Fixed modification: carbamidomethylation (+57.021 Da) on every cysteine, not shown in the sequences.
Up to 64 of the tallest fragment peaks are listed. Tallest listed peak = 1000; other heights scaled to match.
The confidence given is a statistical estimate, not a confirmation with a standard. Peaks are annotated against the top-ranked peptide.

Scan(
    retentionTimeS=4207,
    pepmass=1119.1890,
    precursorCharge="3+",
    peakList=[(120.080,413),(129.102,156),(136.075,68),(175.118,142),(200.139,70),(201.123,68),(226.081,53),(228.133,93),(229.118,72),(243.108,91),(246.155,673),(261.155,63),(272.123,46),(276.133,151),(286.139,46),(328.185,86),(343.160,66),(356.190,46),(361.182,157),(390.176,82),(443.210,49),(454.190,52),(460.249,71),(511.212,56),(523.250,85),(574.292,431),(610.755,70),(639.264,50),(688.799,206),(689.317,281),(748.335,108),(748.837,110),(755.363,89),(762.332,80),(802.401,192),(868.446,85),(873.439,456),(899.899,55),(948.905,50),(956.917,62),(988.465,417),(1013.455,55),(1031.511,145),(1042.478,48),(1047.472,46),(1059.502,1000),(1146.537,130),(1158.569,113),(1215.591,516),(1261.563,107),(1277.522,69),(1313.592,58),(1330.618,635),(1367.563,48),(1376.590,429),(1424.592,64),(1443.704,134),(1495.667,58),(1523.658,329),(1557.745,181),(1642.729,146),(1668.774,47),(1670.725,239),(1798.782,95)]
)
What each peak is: immonium F (120.08); a2 (129.10); immonium Y (136.08); y1 (175.12); internal NL-CO (200.14); internal LD-CO (201.12); internal NL (228.13); internal LD (229.12); internal QN (243.11); y2 (246.16); internal DGV (272.12); internal FQ (276.13); internal LDG (286.14); internal NLD (343.16); internal QNL (356.19); y3 (361.18); internal FQN (390.18); y4 (460.25); y5 (574.29); b12++ (688.80); y6 (689.32); b7 (755.36); b13++ (762.33); y7 (802.40); b8 (868.45); y8 (873.44); b15++ (899.90); b16++ (956.92); y9 (988.47); b17++ (1013.46); b9 (1031.51); y10-NH3 (1042.48); y10 (1059.50); b10 (1146.54); y11 (1158.57); y12 (1215.59); b11 (1261.56); y13-NH3 (1313.59); y13 (1330.62); b12 (1376.59); y14 (1443.70); a13 (1495.67); b13 (1523.66); y15 (1557.75); a14 (1642.73); y16-NH3 (1668.77); b14 (1670.73); b15 (1798.78)
Top candidate: VGPDTERIYDDDFFQNLDGVAN[Deamidated]ALDNVDAR
Probability: 99%
Also possible: nothing close
Formula: C144H215N39O54
Calculated mass: 3354.5277 Da
Precursor mass error: +5.2 ppm
Explained intensity: 90%
Order taken from the database: V1-R7

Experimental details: The origin of the sample is Homo sapiens. Sample details: clinical group: histologically normal; time: fetal; material: testis; extract: basic reversed-phase peptide fractionation; method: basic reversed-phase fractionation, LTQ Orbitrap Elite; fraction: 14. Peptides were generated by digestion with trypsin. The fragments were produced by HCD.